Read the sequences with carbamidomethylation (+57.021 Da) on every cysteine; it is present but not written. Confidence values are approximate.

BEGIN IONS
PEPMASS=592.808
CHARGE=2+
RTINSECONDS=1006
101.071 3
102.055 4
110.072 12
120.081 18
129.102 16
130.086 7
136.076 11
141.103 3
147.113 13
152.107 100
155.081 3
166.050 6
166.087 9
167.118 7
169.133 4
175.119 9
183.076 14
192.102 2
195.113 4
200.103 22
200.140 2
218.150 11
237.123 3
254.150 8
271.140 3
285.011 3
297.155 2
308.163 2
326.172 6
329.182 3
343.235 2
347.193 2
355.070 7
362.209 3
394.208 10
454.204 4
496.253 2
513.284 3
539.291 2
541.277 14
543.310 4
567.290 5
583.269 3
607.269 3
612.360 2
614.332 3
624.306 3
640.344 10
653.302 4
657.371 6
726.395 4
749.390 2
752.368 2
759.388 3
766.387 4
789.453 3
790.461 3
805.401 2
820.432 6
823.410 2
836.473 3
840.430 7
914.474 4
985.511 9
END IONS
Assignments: y1 +F (166.087), y2 +K(cr) (362.209), y6 (726.395), y8 +ST (914.474), y9 +A (985.511), b2 +AQ (200.103), b3 +A (271.140), b7 (653.302), b8 +I (766.387), b9 +G (823.410), b2-NH3 (183.076), b9-H2O (805.401), Imm-Q (101.071), Imm-H (110.072), Imm-F (120.081)
Possible peptides:
* AQASTHGIGK(cr)F, probability 90%
Modified residues: crotonylation on K10; Calculated mass: 1183.5986 Da; Bonds covered: 7 of 10; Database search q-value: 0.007; Protein match: Phosphoglycerate kinase (pgk, Q8XD03); Location: 147-157; Cleavage: one end was not made by the enzyme

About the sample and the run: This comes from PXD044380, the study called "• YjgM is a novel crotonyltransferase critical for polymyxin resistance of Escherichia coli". The sample is from Escherichia coli. For digestion, trypsin was used. Instrument: Q Exactive (fragmentation by HCD).